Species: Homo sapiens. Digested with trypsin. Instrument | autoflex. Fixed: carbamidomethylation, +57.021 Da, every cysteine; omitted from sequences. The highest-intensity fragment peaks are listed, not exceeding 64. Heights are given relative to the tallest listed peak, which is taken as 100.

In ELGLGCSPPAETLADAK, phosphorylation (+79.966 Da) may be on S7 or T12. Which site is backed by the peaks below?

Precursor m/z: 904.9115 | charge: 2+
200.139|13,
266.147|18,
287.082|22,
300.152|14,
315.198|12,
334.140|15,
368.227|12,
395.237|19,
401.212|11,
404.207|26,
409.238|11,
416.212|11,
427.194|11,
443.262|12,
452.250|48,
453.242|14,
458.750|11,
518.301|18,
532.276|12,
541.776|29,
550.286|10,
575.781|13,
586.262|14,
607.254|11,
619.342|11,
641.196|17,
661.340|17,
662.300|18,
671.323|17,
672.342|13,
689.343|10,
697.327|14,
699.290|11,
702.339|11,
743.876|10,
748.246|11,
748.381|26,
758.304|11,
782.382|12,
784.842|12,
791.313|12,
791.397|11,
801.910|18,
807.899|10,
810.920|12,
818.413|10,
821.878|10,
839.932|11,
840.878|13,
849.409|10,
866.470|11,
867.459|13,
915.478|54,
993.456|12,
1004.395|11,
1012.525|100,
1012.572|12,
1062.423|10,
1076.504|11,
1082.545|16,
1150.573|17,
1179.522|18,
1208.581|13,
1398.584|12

The location is S7: ELGLGCS(+79.97)PPAETLADAK. The ions y9 at 915.478, y10 at 1012.525 and b10 at 1062.423 fit S7 and not T12.

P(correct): 99%
Fragment ions: 200.139 (y2-H2O), 266.147 (int(PPA)), 300.152 (b3), 404.207 (y4), 452.250 (b5-H2O), 791.397 (y16-H3PO4 2+), 818.413 (y8), 915.478 (y9), 1012.525 (y10), 1062.423 (b10), 1179.522 (y11)